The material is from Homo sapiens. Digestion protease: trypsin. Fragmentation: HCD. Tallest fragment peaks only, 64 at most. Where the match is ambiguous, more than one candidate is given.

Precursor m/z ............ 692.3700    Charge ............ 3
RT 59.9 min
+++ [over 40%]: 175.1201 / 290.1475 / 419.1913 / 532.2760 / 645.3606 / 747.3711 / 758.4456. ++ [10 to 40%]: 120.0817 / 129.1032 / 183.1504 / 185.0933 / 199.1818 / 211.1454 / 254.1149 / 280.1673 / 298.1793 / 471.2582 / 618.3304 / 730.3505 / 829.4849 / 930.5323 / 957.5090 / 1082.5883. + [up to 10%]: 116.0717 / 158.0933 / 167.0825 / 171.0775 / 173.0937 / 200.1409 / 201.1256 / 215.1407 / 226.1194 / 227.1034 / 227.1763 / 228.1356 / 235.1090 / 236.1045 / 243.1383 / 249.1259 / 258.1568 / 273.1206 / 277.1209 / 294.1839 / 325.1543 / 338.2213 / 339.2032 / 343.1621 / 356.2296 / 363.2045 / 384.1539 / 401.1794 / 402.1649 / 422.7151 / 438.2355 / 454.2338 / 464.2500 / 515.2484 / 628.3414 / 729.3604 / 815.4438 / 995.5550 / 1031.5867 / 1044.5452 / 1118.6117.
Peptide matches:
- KNLDFEPLSTTALILEDR 0.90
Modifications: none; Elemental formula: C92H151N23O31; Explained intensity: 86%; Cleavages seen: 15 of 17; Taxon: Homo sapiens; Measured neutral mass: 2074.088 Da; Order not shown by the fragments: K1-L3
Fragment assignments: 120.0817 F immonium, 158.0933 y1-NH3, 173.0937 internal TA, 175.1201 y1, 183.1504 internal PL-CO, 199.1818 internal LI-CO, 200.1409 internal NL-CO, 201.1256 internal LS, 211.1454 internal PL, 226.1194 b2-NH3, 227.1034 internal EP, 227.1763 internal LI, 228.1356 internal NL, 249.1259 internal FE-CO, 273.1206 y2-NH3, 277.1209 internal FE, 280.1673 internal PLS-H2O, 290.1475 y2, 298.1793 internal PLS, 338.2213 b3-H2O, 339.2032 b3-NH3, 343.1621 internal NLD, 356.2296 b3, 401.1794 y3-H2O, 402.1649 y3-NH3, 419.1913 y3, 422.7151 b7(2+), 454.2338 b4-NH3, 471.2582 b4, 515.2484 y4-NH3, 532.2760 y4, 618.3304 b5, 645.3606 y5, 729.3604 b6-H2O, 730.3505 b6-NH3, 747.3711 b6, 758.4456 y6, 829.4849 y7, 930.5323 y8, 957.5090 b8, 1031.5867 y9, 1044.5452 b9, 1118.6117 y10